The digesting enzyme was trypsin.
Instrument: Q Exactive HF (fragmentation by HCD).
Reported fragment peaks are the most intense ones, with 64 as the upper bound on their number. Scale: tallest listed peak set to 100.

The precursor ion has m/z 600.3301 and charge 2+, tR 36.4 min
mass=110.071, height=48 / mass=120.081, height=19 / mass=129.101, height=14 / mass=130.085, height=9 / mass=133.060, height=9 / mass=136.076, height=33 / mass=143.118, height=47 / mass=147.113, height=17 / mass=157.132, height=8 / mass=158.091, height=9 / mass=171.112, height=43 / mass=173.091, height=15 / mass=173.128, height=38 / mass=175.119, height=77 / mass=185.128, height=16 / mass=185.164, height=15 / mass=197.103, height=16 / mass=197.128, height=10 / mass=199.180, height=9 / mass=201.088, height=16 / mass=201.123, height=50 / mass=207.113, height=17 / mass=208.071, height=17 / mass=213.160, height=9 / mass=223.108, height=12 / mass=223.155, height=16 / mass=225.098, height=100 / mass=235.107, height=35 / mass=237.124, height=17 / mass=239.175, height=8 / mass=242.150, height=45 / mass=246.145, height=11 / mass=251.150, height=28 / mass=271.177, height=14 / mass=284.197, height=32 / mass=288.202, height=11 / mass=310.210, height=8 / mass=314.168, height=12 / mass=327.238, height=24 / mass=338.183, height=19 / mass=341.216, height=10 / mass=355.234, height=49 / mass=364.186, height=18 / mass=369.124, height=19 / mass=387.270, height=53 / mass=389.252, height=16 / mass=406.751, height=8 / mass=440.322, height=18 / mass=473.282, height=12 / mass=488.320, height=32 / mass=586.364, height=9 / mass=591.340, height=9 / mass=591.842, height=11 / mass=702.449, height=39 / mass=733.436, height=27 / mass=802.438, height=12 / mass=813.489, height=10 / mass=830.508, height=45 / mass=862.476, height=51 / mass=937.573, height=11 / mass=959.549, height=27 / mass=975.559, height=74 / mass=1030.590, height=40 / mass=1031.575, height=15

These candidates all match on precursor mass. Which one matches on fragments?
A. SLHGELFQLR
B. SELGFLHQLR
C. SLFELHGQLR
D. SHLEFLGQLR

D
Series b and y, matched ions: 5 for A, 2 for B, 5 for C and 9 for D.

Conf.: 99%
Fragment annotation:
immonium H 110.071
immonium F 120.081
y1-NH3+ 158.091
y1+ 175.119
a2+ 197.103
b2+ 225.098
y2-NH3+ 271.177
y2+ 288.202
b3+ 338.183
y4+ 473.282
y5+ 586.364
y6+ 733.436
y7+ 862.476
y8+ 975.559